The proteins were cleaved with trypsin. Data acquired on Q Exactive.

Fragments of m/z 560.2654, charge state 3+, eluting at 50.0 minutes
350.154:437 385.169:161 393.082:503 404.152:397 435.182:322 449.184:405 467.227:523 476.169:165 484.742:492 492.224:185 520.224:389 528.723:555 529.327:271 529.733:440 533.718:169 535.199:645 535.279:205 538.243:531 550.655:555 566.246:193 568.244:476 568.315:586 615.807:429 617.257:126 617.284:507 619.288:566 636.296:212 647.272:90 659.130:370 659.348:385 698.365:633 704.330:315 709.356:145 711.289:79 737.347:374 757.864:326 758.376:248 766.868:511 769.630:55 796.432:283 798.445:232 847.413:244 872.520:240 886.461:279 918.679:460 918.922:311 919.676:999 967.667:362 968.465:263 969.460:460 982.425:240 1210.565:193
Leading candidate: FN[+0.9840]WYVDGVEVHNAK - 45%; or none of these - 55%
Peak identities:
ion	m/z
b3	449.18
y9++	484.74
y5	568.32
y11++	615.81
y13-NH3++	757.86
y7	796.43
y9	968.47
b8	982.43
b10	1210.57